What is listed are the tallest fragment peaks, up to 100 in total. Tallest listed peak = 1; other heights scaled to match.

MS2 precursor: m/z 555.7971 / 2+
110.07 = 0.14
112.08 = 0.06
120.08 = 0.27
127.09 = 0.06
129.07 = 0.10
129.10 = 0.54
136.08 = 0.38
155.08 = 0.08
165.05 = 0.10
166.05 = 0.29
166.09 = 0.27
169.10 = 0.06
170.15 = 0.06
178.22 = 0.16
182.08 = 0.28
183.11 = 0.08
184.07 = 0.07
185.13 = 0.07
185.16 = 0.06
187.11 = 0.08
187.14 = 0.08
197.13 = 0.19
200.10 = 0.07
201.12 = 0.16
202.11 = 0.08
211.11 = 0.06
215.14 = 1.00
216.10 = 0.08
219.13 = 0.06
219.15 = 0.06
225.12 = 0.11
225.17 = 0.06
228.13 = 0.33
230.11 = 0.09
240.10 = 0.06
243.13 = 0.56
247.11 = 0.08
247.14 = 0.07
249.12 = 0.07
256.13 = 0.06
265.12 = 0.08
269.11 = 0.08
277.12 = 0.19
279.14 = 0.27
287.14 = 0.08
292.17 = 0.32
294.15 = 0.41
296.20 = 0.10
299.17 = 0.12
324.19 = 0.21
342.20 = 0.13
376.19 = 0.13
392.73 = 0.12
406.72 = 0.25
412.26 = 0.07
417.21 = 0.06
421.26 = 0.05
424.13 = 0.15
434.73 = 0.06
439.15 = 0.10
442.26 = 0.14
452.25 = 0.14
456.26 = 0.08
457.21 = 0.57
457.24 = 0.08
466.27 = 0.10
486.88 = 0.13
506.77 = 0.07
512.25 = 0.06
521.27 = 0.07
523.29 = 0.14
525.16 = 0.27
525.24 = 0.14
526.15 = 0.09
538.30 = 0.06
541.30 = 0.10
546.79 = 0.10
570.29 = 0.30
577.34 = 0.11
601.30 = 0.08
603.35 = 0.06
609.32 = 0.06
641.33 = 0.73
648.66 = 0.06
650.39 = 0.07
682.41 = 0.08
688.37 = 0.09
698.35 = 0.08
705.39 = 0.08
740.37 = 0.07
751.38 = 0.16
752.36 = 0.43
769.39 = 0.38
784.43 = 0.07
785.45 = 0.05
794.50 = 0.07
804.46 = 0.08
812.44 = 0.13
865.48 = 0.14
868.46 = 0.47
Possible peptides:
- EIVQAIYKM(ox) [0.99]
Modifications: oxidation on M9 | Calculated monoisotopic mass: 1109.5791 Da | Share of listed intensity explained: 51% | Order not shown by the fragments: E1-I2
What each peak is:
- 166.05: y1
- 294.15: y2
- 457.21: y3
- 570.29: y4
- 641.33: y5
- 769.39: y6
- 868.46: y7
- 434.73: y7++
- 243.13: b2
- 342.20: b3
- 541.30: b5
- 277.12: y2-NH3
- 577.34: y5-CH4SO
- 705.39: y6-CH4SO
- 752.36: y6-NH3
- 804.46: y7-CH4SO
- 225.12: b2-H2O
- 324.19: b3-H2O
- 452.25: b4-H2O
- 523.29: b5-H2O
- 215.14: a2
- 546.79: p-H2O++
- 185.13: internal AI
- 200.10: internal QA
- 228.13: internal VQ
- 292.17: internal YK
- 299.17: internal VQA
- 412.26: internal IVQA
- 136.08: immonium Y

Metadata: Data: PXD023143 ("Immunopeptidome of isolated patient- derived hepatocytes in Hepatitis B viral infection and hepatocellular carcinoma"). The sample derives from Homo sapiens. Experimental condition: extract: HLA-I bound peptides (immunoprecipitation). No protease step here; the peptides were measured undigested. Measured on Orbitrap Fusion Lumos (HCD).